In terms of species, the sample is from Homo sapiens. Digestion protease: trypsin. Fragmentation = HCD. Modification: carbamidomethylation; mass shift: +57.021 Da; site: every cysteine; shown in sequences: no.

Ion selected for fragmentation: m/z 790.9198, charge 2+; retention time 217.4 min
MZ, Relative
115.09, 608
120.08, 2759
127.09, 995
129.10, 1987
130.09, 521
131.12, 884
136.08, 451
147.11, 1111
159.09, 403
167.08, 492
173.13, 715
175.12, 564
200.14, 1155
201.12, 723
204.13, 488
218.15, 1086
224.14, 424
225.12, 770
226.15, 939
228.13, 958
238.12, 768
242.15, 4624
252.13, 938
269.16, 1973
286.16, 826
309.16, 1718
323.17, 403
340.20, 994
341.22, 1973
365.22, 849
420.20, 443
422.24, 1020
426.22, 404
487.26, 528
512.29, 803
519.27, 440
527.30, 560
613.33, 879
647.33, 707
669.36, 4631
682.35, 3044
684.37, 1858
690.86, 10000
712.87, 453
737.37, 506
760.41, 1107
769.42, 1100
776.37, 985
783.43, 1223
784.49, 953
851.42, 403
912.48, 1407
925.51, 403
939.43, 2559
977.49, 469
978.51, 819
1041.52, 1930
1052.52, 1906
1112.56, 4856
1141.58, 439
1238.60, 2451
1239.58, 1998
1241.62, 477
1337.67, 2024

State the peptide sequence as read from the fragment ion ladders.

The precursor, m/z 790.9198 with charge state 2+, has neutral mass 1579.825 Da.

y series, C-terminal residue first, counted from water plus a proton (19.018):
y1 147.11: +128.09 = K
y2 218.15: +71.04 = A
y3 365.22: +147.07 = F
y4 512.29: +147.07 = F
y5 613.33: +101.04 = T
y6 684.37: +71.04 = A
y7 783.43: +99.06 = V
y8 912.48: +129.05 = E
y9 1041.52: +129.04 = E
y10 1112.56: +71.04 = A
Step from the final y ion to the whole peptide (MH+): 468.27 = unidentified residues

That gives [gap 468.27]AEEVATFFAK; these steps do not settle the rest.

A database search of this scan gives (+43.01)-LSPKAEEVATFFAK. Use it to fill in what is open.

468.27: (+43.01)-LSPK, 468.270 by calculation
Calculated mass 1579.825 Da; observed 1579.825 Da.

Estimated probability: 99%
Matched peaks: 120.08 -> Imm-F | 129.10 -> a1 | 130.09 -> y1-NH3 | 147.11 -> y1 | 200.14 -> y2-H2O | 201.12 -> y2-NH3 | 218.15 -> y2 | 323.17 -> b3-H2O | 365.22 -> y3 | 512.29 -> y4 | 613.33 -> y5 | 669.36 -> b6 | 682.35 -> b12 2+ | 684.37 -> y6 | 712.87 -> y13 2+ | 783.43 -> y7 | 912.48 -> y8 | 1041.52 -> y9 | 1052.52 -> b10-NH3 | 1112.56 -> y10
Another precursor seems to contribute: IQVWLYEQVNMR (2+, m/z 789.91): 175.12 -> y1 | 242.15 -> b2 | 341.22 -> b3 | 519.27 -> y4 | 527.30 -> b4 | 647.33 -> y5 | 776.37 -> y6 | 939.43 -> y7 | 1238.60 -> y9 | 1337.67 -> y10